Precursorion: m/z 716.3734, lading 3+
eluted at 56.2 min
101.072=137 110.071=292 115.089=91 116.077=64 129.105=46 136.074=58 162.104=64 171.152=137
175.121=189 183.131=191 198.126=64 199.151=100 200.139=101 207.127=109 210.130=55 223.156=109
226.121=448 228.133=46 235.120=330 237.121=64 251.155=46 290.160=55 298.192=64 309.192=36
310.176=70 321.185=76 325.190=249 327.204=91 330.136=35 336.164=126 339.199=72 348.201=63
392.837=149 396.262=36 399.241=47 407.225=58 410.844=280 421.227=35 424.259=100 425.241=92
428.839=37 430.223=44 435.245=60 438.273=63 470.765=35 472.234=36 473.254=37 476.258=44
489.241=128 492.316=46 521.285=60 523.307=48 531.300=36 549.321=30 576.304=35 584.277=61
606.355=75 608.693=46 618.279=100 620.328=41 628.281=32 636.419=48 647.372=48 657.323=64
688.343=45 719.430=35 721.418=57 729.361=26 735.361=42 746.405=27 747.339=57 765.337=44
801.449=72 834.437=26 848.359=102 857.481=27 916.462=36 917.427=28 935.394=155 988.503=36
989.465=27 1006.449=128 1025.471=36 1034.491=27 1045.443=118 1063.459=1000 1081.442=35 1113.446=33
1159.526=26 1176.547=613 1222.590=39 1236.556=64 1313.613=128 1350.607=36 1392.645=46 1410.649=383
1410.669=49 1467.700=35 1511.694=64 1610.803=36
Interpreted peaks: {"1063.46": "y10", "1176.55": "y11", "110.07": "imm H", "325.19": "int PQV", "175.12": "y1", "935.39": "y8", "101.07": "imm Q", "489.24": "y4", "1313.61": "y12", "1006.45": "y9", "336.16": "int TPH", "1045.44": "y10-H2O", "848.36": "y7", "424.26": "int PQVV", "618.28": "y5", "327.20": "int QVV", "339.20": "b3", "1511.69": "y14", "348.20": "int PHL", "438.27": "b4", "747.34": "y6", "1410.67": "y13", "636.42": "b6", "1392.65": "y13-H2O", "1610.80": "y15", "1159.53": "y11-NH3"}
Candidates, best first:
1) LPQVVVTPHLGASTEEAQDR (prob. 0.99)
Explained intensity: 44%
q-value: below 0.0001
Precursor neutral mass: 2146.098 Da
Residues whose order the peaks leave open: L1-Q3, A17-D19

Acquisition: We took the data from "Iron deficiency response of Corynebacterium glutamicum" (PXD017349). The analysed material came from Corynebacterium glutamicum ATCC 13032. Conditions of this sample: strain: ATCC 13032; genotype: wild type; material: cells; medium: glucose minimal medium; time: late exponential phase; treatment: regular iron; dose: 36 µM iron. Digestion: trypsin. Measured on TripleTOF 6600.